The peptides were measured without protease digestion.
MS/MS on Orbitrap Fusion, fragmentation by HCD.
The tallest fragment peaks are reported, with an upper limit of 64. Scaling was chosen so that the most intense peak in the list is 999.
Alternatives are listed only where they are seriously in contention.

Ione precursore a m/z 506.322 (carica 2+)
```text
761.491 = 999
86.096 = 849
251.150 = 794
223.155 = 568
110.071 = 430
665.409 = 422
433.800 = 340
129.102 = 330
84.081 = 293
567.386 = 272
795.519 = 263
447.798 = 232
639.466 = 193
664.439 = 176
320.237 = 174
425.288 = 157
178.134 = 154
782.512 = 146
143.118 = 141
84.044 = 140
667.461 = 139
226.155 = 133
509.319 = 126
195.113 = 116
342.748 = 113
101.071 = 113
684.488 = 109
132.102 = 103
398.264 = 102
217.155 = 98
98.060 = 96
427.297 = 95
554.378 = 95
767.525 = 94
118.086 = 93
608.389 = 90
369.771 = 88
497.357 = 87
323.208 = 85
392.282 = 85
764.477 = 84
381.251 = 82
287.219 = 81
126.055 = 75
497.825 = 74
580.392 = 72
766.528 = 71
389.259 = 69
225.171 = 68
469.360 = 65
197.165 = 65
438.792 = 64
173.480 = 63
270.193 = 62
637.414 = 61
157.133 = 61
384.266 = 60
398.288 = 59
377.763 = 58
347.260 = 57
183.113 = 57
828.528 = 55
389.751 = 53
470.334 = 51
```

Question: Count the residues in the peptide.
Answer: It has 9 residues.

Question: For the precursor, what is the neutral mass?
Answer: In daltons, 1010.629, from (m/z − 1.00728) × 2.

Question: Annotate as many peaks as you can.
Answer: 132.102: y1 | 470.334: y4 | 567.386: y5 | 664.439: y6 | 761.491: y7 | 381.251: y7 2+ | 251.150: b2 | 223.155: a2 | 195.113: internal PP | 226.155: internal PK | 323.208: internal PPK | 84.081: immonium K-NH3 | 86.096: immonium L/I | 110.071: immonium H

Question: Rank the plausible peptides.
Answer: HLPPPPKLL, probability 0.99
Further peaks fit a co-eluting peptide: RLKVGLQVV, 2+, precursor 506.34. Ions: 118.086: y1 | 217.155: y2 | 270.193: b2 | 398.288: b3 | 497.357: b4 | 554.378: b5 | 667.461: b6 | 795.519: b7